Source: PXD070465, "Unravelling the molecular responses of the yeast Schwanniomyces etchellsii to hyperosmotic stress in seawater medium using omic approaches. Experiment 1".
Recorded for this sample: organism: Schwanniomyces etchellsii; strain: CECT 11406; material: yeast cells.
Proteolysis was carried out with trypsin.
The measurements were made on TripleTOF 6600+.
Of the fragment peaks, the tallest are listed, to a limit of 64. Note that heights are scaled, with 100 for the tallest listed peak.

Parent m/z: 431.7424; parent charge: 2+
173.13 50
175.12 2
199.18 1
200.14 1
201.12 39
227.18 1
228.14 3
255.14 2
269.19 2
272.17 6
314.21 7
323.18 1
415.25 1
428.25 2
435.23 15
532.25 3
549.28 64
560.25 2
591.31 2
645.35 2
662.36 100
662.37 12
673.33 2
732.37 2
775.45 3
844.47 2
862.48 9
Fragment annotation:
662.36 y5
549.28 y4
173.13 a2
201.12 b2
435.23 y3
862.48 prec
314.21 b3
272.17 y2
228.14 internal-IN
532.25 y4-17
775.45 y6
175.12 y1
591.31 b5
428.25 b4
255.14 y2-17
227.18 internal-LI
323.18 y5-17^2+
199.18 internal-LI-28
200.14 internal-IN-28
Hits:
1. SLINYPR: 99%
Modifications: none
Calculated mass: 861.4709 Da
Bonds covered: 6 of 6
Measured neutral mass: 861.470 Da